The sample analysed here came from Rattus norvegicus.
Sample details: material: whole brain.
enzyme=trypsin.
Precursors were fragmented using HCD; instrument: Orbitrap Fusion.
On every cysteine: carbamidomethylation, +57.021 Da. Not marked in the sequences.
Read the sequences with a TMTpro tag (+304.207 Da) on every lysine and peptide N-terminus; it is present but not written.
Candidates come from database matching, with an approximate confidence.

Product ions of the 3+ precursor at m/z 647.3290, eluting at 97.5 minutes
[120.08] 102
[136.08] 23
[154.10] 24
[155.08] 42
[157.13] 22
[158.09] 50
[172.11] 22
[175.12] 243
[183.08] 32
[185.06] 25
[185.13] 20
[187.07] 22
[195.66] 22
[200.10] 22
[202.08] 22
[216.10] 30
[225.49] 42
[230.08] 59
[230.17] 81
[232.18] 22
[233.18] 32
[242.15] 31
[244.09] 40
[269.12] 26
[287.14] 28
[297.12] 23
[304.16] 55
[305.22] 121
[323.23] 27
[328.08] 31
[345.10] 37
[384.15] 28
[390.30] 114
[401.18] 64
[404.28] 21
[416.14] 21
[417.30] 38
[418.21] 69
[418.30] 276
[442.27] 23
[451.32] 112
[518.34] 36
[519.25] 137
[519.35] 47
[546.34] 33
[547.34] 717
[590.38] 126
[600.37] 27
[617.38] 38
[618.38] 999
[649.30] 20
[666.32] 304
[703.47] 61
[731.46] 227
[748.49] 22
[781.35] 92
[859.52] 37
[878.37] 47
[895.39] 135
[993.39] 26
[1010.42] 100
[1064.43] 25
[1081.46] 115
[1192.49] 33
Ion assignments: 618.38 b3+ | 547.34 b2+ | 666.32 y5+ | 418.30 b1+ | 175.12 y1+ | 731.46 b4+ | 519.25 y4+ | 895.39 y7+ | 590.38 a3+ | 305.22 whole tag | 1081.46 y9+ | 390.30 a1+ | 120.08 imm F | 1010.42 y8+ | 781.35 y6+ | 418.21 y3+ | 401.18 y3-NH3+ | 703.47 a4+ | 230.08 int DN | 304.16 y2+ | 158.09 y1-NH3+ | 519.35 a2+ | 878.37 y7-NH3+ | 244.09 int NE | 345.10 int DND | 859.52 b5+ | 1192.49 y10-NH3+ | 242.15 int LQ | 216.10 int TN | 287.14 y2-NH3+ | 600.37 b3-H2O+ | 993.39 y8-NH3+ | 1064.43 y9-NH3+ | 200.10 int QA | 202.08 int DN-CO | 172.11 int QA-CO | 187.07 int AD | 157.13 int AL-CO | 416.14 int ADND | 649.30 y5-NH3+ | 185.13 int AL
First choice: IEALQADNDFTNER
Probability: 99%
Elemental formula: C76[13C]7H131N21[15N]2O30 | Precursor mass error: +2.3 ppm | Cleavages seen: 13 of 13 | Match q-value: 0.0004 | Measured neutral mass: 1938.965 Da | Order taken from the database: none